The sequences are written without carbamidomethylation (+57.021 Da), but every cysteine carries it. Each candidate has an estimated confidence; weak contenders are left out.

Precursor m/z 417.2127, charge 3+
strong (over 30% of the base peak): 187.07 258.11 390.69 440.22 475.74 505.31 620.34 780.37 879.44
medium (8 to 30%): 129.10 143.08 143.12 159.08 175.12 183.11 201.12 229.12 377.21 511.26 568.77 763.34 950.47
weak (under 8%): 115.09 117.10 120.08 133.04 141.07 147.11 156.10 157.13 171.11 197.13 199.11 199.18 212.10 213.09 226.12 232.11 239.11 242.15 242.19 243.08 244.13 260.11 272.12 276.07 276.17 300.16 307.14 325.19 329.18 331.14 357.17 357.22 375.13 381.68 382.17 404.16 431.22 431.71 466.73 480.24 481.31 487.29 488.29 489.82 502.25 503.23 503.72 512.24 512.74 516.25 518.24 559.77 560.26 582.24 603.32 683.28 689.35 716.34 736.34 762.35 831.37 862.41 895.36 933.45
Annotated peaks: 175.12 [y1 +R] | 276.17 [y2 +T] | 377.21 [y3 +T] | 505.31 [y4 +K] | 620.34 [y5 +D] | 780.37 [y6 +C] | 390.69 [y6(2+)] | 879.44 [y7 +V] | 440.22 [y7(2+)] | 950.47 [y8 +A] | 475.74 [y8(2+)] | 511.26 [y9(2+) +A] | 568.77 [y10(2+) +D] | 229.12 [b2 +ID] | 300.16 [b3 +A] | 487.29 [y4-H2O] | 488.29 [y4-NH3] | 603.32 [y5-NH3] | 762.35 [y6-H2O] | 763.34 [y6-NH3] | 381.68 [y6-H2O(2+)] | 382.17 [y6-NH3(2+)] | 862.41 [y7-NH3] | 431.22 [y7-H2O(2+)] | 431.71 [y7-NH3(2+)] | 933.45 [y8-NH3] | 466.73 [y8-H2O(2+)] | 502.25 [y9-H2O(2+)] | 559.77 [y10-H2O(2+)] | 560.26 [y10-NH3(2+)] | 201.12 [a2] | 115.09 [int(AA-CO)] | 143.08 [int(AA)] | 143.12 [int(AV-CO)] | 159.08 [int(DA-CO)] | 171.11 [int(AV)] | 187.07 [int(DA)] | 232.11 [int(VC-CO)] | 242.15 [int(AAV)] | 244.13 [int(DK)] | 258.11 [int(DAA)] | 260.11 [int(VC)] | 276.07 [int(CD)] | 331.14 [int(AVC)] | 375.13 [int(VCD)] | 404.16 [int(CDK)] | 133.04 [imm. C(cam)]
Interpretation: IDAAVCDKTTR
Confidence: near certain
Explained intensity: 86%
Observed mass: 1248.616 Da
Residues the ladder does not order: none

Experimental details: Recorded for this sample: run type: standard. Dissociation method: HCD. These are synthetic peptides, not a digest.